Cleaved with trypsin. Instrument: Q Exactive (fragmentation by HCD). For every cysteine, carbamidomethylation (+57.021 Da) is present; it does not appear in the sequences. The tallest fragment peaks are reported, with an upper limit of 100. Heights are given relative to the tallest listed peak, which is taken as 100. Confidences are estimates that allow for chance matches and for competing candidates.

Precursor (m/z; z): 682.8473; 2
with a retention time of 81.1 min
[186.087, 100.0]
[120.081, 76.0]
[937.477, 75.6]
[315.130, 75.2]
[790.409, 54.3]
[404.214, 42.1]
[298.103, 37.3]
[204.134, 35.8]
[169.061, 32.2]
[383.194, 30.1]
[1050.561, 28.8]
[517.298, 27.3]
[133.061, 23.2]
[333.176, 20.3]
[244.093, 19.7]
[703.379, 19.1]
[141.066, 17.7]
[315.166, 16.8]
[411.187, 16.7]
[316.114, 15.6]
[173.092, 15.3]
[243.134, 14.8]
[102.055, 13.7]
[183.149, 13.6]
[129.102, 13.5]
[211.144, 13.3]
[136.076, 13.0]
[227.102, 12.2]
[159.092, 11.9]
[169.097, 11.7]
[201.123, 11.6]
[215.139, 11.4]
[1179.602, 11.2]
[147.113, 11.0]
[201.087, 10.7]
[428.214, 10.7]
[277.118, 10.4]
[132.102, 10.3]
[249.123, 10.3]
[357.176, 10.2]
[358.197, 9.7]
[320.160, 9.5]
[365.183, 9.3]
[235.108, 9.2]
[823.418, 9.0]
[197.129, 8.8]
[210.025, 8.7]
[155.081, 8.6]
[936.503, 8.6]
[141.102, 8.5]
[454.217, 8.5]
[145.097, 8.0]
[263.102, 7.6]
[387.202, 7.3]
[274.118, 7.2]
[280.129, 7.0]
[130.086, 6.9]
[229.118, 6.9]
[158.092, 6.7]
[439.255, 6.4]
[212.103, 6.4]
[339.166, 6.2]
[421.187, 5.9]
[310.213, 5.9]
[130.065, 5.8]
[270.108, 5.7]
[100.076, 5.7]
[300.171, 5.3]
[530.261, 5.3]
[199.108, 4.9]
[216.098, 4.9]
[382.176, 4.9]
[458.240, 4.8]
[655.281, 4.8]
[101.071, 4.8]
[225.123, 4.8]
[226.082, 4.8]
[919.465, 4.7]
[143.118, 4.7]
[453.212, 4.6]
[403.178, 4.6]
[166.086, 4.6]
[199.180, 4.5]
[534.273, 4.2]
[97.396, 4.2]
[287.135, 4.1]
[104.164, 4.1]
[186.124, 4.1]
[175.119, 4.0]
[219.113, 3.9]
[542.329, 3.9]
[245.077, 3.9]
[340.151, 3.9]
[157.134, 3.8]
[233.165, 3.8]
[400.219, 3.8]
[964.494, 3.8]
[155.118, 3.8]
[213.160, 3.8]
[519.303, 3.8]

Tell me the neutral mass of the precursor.
That works out to 1363.680 Da: (m/z − 1.00728) × 2.

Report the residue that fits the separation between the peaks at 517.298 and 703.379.
The distance between the peaks is 186.081, which fits the residue mass of tryptophan (W), 186.079.

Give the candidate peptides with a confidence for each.
ANELFSWLAEGK
Certainty: confident

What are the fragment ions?
102.055: imm E
120.081: imm F
129.102: y1-H2O
130.086: y1-NH3
147.113: y1
158.092: a2
159.092: imm W
169.061: b2-NH3
173.092: int AE-CO
186.087: b2
186.124: y2-H2O
201.087: int AE
204.134: y2
215.139: int EL-CO
216.098: int NE-CO
225.123: int EL-H2O
226.082: int NE-H2O
235.108: int FS
243.134: int EL
244.093: int NE
274.118: int SW
287.135: a3
298.103: b3-NH3
300.171: int WL
315.130: b3
315.166: y3-H2O
333.176: y3
339.166: int NEL-H2O
357.176: int NEL
387.202: int SWL
400.219: a4
403.178: int FSW-H2O
404.214: y4
411.187: b4-NH3
421.187: int FSW
428.214: b4
458.240: int SWLA
517.298: y5
534.273: int LFSW
703.379: y6
790.409: y7
919.465: y8-H2O
937.477: y8
1050.561: y9
1179.602: y10